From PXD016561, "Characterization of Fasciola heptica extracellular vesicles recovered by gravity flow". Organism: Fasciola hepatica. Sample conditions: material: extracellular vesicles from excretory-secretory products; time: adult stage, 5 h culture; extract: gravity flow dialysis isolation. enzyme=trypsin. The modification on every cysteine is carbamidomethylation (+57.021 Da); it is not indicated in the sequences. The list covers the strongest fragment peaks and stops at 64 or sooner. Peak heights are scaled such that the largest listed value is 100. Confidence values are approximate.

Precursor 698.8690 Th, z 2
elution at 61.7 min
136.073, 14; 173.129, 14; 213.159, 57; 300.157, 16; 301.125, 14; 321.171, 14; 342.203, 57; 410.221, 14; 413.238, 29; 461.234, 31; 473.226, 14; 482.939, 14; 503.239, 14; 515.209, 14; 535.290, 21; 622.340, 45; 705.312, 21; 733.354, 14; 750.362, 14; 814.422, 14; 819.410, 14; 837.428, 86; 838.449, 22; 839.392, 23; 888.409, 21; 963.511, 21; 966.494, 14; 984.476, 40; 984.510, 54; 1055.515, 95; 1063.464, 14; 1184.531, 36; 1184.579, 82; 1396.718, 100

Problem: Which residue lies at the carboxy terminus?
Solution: That is lysine (K).

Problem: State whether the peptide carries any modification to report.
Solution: No modifications to list.

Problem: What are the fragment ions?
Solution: y8 (837.428); y11 (1184.579); b2 (213.159); b3 (342.203); y9 (984.510); y6 (622.340); b4 (413.238); int. VEA (300.157); y9-H2O (966.494); y3 (321.171); y8-H2O (819.410)

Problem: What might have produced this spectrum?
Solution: LVEAFSQSTLSSK (confidence 0.99)

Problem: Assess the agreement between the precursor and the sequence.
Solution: The error is -0.8 ppm, given a calculated m/z of 698.8696.

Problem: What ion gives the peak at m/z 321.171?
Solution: The ion y3 accounts for m/z 321.171: the last 3 residues (SSK), charge 1+.